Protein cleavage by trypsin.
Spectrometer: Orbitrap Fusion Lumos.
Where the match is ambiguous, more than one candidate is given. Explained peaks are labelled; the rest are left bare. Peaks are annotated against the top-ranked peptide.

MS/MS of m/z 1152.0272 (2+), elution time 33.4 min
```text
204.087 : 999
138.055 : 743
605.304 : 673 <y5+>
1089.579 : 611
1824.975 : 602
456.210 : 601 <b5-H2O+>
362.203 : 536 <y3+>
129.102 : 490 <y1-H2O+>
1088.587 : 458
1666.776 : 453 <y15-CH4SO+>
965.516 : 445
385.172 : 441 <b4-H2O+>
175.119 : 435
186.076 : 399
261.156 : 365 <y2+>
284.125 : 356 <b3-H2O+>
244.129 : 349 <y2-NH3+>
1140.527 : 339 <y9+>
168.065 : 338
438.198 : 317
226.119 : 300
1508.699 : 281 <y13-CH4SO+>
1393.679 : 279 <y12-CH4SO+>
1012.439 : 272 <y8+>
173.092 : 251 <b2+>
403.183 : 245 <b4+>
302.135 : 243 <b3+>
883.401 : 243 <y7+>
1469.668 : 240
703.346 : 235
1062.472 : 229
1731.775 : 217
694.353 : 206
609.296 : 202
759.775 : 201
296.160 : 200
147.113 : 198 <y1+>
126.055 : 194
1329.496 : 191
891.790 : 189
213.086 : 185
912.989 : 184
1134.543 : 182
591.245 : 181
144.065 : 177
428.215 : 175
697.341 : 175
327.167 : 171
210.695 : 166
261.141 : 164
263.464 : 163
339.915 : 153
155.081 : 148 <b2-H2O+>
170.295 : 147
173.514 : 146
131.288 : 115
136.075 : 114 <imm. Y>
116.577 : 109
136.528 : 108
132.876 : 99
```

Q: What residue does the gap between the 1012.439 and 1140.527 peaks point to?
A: Spacing 128.088 -> lysine (K), residue mass 128.095.

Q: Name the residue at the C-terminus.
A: K, that is, lysine.

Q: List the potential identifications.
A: {"ATETAVGTDGM[Oxidation]LKEYDGWTNK": "secure, 99%"}

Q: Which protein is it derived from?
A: tRNA preQ1(34) S-adenosylmethionine ribosyltransferase-isomerase QueA (CTI16_02305, A0AAJ3RRL7), residues 311 to 331 (other genes whose proteins hold it: 11).

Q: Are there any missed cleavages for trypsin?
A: Count: 1. Location: after K13.

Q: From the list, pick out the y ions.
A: y1, y2, y3, y5, y7, y8 and y9.

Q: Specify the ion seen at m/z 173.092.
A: mz=173.092; ion=b2+; description=the first 2 residues (AT), charge 1+